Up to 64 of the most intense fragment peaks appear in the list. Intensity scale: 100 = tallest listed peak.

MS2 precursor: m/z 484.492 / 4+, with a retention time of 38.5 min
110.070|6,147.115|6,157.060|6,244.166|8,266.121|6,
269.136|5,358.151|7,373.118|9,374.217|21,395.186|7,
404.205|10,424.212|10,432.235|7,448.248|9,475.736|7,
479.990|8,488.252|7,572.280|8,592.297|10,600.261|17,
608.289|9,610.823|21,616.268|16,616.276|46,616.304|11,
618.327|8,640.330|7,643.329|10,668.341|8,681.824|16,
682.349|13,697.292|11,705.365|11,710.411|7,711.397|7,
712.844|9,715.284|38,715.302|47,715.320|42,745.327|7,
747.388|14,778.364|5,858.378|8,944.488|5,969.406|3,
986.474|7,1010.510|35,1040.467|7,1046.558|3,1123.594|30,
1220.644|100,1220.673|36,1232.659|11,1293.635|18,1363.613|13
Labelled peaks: {"110.070": "imm H", "358.151": "b6 2+", "374.217": "y3", "448.248": "y7 2+", "479.990": "parent-H2O 4+", "610.823": "y10 2+", "668.341": "y11 2+", "697.292": "b6-H2O", "712.844": "b12 2+", "715.302": "b6", "1010.510": "y8", "1040.467": "b9", "1123.594": "y9", "1220.644": "y10"}
Best match: GQREEDPIDRVEHAQR
P(correct): 90%
Theoretical neutral mass: 1933.9354 Da
Cleavages seen: 7 of 15
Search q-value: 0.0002
Protein: Annexin (D915_002889, A0A4E0RFB1)
Residues: 232-247
Taxon: Fasciola hepatica
Order taken from the database: G1-E5, R10-E12, A14-R16

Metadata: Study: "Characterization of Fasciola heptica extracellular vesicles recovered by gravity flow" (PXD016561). This sample is of Fasciola hepatica origin. Extracellular vesicles from 5 h adult worm excretory-secretory culture, concentrated by gravity flow dialysis (1000 kDa) and 0.2 µm filtered; in-solution trypsin digestion, C18 stage tip, nanoLC-ESI-MS/MS on Orbitrap Fusion, Mascot/Scaffold search. Conditions of this sample: material: extracellular vesicles from excretory-secretory products; time: adult stage, 5 h culture; extract: gravity flow dialysis isolation. Proteins were digested with trypsin.